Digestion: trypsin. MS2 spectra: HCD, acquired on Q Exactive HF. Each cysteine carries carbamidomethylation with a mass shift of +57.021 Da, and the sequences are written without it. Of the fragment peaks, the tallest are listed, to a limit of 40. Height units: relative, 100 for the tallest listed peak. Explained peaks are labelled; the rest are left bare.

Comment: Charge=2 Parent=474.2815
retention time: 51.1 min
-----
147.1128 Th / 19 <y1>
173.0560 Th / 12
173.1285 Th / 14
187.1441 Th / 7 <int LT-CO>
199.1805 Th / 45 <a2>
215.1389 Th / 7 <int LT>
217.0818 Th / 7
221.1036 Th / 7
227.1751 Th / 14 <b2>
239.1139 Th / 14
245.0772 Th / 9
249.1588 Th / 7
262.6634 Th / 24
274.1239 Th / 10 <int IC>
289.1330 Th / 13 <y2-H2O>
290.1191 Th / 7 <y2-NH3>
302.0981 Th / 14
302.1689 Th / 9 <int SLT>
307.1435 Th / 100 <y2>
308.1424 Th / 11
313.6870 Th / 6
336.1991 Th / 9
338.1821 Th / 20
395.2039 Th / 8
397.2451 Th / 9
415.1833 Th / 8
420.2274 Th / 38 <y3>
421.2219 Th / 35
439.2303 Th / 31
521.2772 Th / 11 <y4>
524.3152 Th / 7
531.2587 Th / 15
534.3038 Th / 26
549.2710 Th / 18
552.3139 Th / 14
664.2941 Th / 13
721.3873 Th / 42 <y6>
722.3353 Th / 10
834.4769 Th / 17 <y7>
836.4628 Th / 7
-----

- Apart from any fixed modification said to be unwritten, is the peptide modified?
  No, none to report.

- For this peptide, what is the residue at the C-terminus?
  The residue is lysine (K).

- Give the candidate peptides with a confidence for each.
  1. ILSLTICK (high)
Probable second peptide in the scan: SLHTLFGDELCK/3 at m/z 473.90, with b3 338.1821, b4 439.2303, y4 549.2710, b5 552.3139, y5 664.2941